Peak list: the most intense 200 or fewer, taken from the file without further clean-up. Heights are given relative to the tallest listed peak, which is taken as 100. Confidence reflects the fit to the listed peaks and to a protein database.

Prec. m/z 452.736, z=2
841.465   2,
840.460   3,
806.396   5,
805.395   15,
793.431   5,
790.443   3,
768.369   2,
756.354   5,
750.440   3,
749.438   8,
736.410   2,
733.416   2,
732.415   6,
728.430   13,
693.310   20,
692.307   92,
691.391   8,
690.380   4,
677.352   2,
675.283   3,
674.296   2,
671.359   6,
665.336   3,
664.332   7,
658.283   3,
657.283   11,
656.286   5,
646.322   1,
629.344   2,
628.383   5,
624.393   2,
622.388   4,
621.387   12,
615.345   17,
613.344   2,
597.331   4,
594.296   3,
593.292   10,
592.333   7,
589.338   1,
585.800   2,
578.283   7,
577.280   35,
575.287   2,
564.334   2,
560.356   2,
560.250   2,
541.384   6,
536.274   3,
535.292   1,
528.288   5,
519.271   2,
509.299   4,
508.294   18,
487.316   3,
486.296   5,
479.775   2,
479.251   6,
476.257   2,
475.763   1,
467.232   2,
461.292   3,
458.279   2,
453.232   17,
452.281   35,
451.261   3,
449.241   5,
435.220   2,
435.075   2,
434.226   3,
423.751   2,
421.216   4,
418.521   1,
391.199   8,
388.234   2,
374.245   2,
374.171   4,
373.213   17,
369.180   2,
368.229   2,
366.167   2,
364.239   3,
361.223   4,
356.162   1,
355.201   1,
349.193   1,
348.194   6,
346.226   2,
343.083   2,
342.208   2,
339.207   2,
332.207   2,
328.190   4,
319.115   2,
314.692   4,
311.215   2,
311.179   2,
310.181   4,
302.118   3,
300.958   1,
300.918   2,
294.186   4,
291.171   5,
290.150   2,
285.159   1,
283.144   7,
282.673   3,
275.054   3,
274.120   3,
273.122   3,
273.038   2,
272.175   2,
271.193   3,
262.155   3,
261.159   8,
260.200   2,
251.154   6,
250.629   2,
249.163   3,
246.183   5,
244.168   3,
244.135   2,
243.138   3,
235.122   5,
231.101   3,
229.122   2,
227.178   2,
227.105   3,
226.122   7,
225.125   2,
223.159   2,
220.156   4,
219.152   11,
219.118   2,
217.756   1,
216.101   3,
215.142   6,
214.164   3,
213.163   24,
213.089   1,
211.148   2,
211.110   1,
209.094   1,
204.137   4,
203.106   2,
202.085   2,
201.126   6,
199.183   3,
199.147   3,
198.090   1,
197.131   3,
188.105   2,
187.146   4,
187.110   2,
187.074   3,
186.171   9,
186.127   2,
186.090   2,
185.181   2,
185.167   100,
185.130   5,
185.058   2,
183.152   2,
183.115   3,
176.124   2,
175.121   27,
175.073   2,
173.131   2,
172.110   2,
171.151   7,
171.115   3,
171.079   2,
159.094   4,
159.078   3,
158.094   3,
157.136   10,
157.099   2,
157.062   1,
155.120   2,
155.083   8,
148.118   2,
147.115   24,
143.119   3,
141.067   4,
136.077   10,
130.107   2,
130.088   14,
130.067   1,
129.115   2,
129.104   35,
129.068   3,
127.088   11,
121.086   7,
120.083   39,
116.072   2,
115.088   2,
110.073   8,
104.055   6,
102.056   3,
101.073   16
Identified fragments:
129.115 → imm. R
158.094 → y1-NH3
159.094 → imm. W
175.121 → y1
176.124 → y1 13C
185.167 → a2
213.163 → b2
214.164 → b2 13C
273.122 → y2-NH3
290.150 → y2
310.181 → b3-H2O
328.190 → b3
374.171 → y3-NH3
391.199 → y3
560.250 → y4-NH3
577.280 → y4
578.283 → y4 13C
674.296 → y5-H2O
675.283 → y5-NH3
692.307 → y5
693.310 → y5 13C
805.395 → y6
806.396 → y6 13C
Likeliest peptide: VIDWTDR
Confidence: 99%
PTMs: none; Calculated monoisotopic mass: 903.4450 Da; Bond coverage: 6 of 6; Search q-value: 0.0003; Organism: Carnobacterium maltaromaticum

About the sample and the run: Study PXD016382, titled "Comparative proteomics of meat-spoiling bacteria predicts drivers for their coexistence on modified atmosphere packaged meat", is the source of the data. Sample conditions: material: bacterial cells; medium: meat simulation medium; time: exponential growth phase. Protease used: trypsin. The spectra come from Q Exactive HF-X, and fragmentation was by HCD.